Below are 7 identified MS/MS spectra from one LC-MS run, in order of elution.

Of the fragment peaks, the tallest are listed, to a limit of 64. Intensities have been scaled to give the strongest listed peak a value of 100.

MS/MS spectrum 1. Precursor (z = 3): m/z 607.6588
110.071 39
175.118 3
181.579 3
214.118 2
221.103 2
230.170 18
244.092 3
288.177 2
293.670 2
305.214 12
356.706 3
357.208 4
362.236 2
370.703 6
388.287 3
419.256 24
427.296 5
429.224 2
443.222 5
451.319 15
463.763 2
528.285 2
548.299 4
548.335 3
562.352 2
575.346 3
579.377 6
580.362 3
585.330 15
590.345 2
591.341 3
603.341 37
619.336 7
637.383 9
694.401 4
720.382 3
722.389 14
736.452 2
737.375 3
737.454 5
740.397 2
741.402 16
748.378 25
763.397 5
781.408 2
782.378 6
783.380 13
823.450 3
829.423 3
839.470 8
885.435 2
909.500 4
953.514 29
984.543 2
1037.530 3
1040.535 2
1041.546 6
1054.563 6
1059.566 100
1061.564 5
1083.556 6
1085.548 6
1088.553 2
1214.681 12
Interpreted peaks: 110.07 is imm H, 748.38 is b4, 419.26 is b1, 451.32 is y1, 305.21 is intact tag, 619.34 is b3, 579.38 is y3, 443.22 is b5 2+, 548.30 is b2, 694.40 is y4, 720.38 is a4, 244.09 is int(N[Deamidated]GA), 823.45 is y5, 591.34 is a3, 885.44 is b5, 562.35 is y3-NH3
Rank 1: [TMTpro]-NEAEHIEN[Deamidated]GAK[TMTpro] 90%

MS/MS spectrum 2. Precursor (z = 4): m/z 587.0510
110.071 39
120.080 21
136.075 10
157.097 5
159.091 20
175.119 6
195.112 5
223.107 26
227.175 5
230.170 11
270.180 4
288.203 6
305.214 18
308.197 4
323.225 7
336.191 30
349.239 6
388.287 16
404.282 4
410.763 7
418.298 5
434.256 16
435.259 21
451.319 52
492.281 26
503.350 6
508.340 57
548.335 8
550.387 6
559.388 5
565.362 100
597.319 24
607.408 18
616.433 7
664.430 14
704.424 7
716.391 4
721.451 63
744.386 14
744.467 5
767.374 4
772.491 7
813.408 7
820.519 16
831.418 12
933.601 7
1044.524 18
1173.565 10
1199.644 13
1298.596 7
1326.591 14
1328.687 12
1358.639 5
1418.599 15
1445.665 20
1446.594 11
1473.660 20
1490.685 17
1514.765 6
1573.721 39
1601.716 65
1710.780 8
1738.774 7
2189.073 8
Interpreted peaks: 1601.72 is b10, 508.34 is y2, 451.32 is y1, 1573.72 is a10, 110.07 is imm H, 597.32 is b2, 120.08 is imm F, 1473.66 is b9, 1445.67 is a9, 159.09 is imm W, 607.41 is y3, 305.21 is intact tag, 434.26 is b1, 1326.59 is b8, 744.39 is b3, 831.42 is b4, 1328.69 is y9, 136.08 is imm Y, 1710.78 is a11, 1738.77 is b11, 1298.60 is a8, 813.41 is b4-H2O, 1514.77 is y10, 744.47 is y4, 157.10 is int(VG), 716.39 is a3
Rank 1: [TMTpro]-EYFSWEGTFQHVGK[TMTpro] and a sodium ion in place of a proton (+21.982 Da), position not fixed by the fragments 90%

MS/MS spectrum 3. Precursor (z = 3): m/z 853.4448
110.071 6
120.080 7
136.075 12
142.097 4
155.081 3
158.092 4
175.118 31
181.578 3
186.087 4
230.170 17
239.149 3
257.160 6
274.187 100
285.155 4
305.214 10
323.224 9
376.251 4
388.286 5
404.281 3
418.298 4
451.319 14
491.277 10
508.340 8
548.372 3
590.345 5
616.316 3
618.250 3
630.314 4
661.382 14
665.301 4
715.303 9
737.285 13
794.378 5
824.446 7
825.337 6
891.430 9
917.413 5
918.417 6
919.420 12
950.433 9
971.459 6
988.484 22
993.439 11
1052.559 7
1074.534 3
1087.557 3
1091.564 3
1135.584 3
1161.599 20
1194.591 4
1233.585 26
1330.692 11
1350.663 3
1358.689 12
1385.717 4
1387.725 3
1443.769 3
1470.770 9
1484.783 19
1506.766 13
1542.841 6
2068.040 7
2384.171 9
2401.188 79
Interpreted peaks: 274.19 is y2, 175.12 is y1, 988.48 is y9, 1484.78 is y14, 661.38 is b4, 1358.69 is b10, 136.08 is imm Y, 1330.69 is a10, 491.28 is b2, 305.21 is intact tag, 891.43 is y8, 824.45 is b5, 2068.04 is y19, 257.16 is y2-NH3, 971.46 is y9-NH3, 794.38 is y7, 590.35 is b3, 158.09 is y1-NH3, 186.09 is int(GQ), 285.16 is int(GQV), 618.25 is int(PGYGQD), 1087.56 is y10, 1074.53 is b7, 155.08 is int(PG)
Rank 1: [TMTpro]-GEVAYIDGQVLVPPGYGQDVR, carrying a sodium ion in place of a proton (+21.982 Da) at an undetermined site 90%

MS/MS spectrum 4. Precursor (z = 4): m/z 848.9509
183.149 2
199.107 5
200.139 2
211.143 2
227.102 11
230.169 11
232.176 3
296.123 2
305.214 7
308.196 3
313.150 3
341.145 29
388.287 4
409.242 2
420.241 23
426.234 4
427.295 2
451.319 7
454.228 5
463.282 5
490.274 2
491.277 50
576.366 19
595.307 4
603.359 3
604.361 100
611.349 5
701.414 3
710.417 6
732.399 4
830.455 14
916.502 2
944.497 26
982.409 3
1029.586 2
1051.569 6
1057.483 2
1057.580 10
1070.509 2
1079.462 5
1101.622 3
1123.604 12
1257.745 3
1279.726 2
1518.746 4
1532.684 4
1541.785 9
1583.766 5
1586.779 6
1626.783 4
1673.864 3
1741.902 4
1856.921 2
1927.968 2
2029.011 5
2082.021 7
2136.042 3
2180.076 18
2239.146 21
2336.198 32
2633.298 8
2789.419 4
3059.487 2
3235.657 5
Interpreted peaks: 604.36 is b3, 491.28 is b2, 2336.20 is y15, 341.15 is int(PEN), 944.50 is b6, 420.24 is b1, 2239.15 is y14, 576.37 is a3, 830.46 is b5, 227.10 is int(PE), 1057.58 is b7, 451.32 is y1, 305.21 is intact tag, 710.42 is y3, 463.28 is a2, 199.11 is int(PE-CO), 611.35 is y2, 2029.01 is y12, 454.23 is int(IPEN), 2789.42 is y19, 1257.75 is y5, 1673.86 is b13, 2136.04 is b17, 308.20 is int(LPP), 701.41 is b4, 916.50 is a6, 409.24 is int(PPLT), 1856.92 is y10, 1927.97 is y11, 183.15 is int(IP-CO), 211.14 is int(IP), 1029.59 is a7
Rank 1: [TMTpro]-DAIPENLPPLTADFAEDK[TMTpro]DVC[Carbamidomethyl]K[TMTpro], carrying a sodium ion in place of a proton (+21.982 Da) at an undetermined site 90%

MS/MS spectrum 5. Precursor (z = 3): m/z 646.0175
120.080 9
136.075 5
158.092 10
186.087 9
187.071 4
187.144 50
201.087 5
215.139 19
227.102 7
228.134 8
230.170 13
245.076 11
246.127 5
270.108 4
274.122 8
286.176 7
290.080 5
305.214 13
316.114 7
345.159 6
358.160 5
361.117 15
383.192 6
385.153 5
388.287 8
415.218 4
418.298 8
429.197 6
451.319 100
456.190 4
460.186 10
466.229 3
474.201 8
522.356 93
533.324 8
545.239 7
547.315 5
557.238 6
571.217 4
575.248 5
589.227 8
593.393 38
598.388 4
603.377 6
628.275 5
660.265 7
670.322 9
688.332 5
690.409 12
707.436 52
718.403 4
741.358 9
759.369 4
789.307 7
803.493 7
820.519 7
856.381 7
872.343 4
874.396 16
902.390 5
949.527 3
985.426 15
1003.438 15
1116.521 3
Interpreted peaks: 451.32 is y1, 522.36 is y2, 707.44 is y4, 187.14 is a2, 593.39 is y3, 215.14 is b2, 874.40 is b8, 1003.44 is b9, 361.12 is int(AEC[Carbamidomethyl]), 985.43 is b9-H2O, 305.21 is intact tag, 690.41 is y4-NH3, 245.08 is int(DE), 158.09 is int(NA-CO), 460.19 is int(C[Carbamidomethyl]LAD), 670.32 is b6-H2O, 741.36 is b7-H2O, 186.09 is int(NA), 474.20 is int(IAEC[Carbamidomethyl]), 274.12 is int(C[Carbamidomethyl]L), 228.13 is int(IN), 856.38 is b8-H2O, 316.11 is int(ADE), 286.18 is b3, 820.52 is y5, 803.49 is y5-NH3, 557.24 is b5-H2O, 345.16 is int(C[Carbamidomethyl]LA), 429.20 is int(LADE), 201.09 is int(AE), 688.33 is b6, 246.13 is int(C[Carbamidomethyl]L-CO), 575.25 is b5, 358.16 is int(DEL), 290.08 is int(EC[Carbamidomethyl]), 415.22 is b4, 759.37 is b7, 187.07 is int(AD), 1116.52 is b10
Rank 1: TIAEC[Carbamidomethyl]LADELINAAK[TMTpro] 99%

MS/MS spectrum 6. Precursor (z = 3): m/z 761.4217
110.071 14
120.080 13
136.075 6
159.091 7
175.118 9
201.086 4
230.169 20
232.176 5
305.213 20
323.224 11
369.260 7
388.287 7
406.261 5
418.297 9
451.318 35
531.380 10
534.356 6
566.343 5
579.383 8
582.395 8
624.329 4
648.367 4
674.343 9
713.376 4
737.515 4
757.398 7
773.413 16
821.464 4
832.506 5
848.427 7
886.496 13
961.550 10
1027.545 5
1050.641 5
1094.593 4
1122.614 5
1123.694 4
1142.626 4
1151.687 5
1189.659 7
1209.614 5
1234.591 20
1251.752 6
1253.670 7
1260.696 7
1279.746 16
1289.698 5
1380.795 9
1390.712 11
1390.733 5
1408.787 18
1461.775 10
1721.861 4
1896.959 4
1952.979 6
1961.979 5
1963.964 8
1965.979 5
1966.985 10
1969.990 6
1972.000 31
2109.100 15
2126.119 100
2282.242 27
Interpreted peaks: 451.32 is y1, 2282.24 is parent, 305.21 is intact tag, 120.08 is imm F, 1390.71 is b10, 1461.78 is y10, 579.38 is y2, 1122.61 is b8-H2O, 406.26 is b1, 1289.70 is y8, 1390.73 is y9, 1142.63 is y7, 821.46 is b5
Rank 1: [TMTpro]-TSQTVATFLDELAQK[TMTpro] and a sodium ion in place of a proton (+21.982 Da), position not fixed by the fragments 90%

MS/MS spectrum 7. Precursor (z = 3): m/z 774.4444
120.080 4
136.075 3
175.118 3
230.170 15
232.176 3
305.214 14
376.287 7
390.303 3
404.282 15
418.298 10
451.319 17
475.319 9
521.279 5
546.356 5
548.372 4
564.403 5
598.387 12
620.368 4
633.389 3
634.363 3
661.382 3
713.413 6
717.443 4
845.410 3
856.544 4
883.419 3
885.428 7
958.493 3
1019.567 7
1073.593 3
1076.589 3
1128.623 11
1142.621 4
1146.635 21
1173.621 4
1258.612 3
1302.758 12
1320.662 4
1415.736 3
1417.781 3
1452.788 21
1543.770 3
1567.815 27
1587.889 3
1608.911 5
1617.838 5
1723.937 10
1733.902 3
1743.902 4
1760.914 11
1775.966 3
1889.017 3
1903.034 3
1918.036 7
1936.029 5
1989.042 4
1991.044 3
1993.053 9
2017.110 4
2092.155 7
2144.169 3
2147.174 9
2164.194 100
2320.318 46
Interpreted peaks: 451.32 is y1, 404.28 is b1, 305.21 is intact tag, 1302.76 is y8, 598.39 is y2, 1723.94 is b14, 475.32 is b2, 376.29 is a1, 1918.04 is y15, 1019.57 is b8, 713.41 is y3, 1608.91 is b13, 546.36 is b3, 120.08 is imm F, 1775.97 is y13, 1417.78 is y9, 1076.59 is y6, 1587.89 is y11, 633.39 is b4
Rank 1: [TMTpro]-VAASTGIDLLLLDDFK[TMTpro] with a sodium ion in place of a proton (+21.982 Da); the site is not settled 90%

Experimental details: The specimen is from Mus musculus. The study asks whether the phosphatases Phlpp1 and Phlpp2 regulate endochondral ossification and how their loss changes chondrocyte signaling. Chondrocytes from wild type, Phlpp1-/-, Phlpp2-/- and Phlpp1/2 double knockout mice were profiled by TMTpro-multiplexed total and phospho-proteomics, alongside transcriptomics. Sample details: material: chondrocytes; extract: total protein (unenriched); fraction: 10. Proteins were subjected to digestion with trypsin. MS used: Orbitrap Fusion Lumos.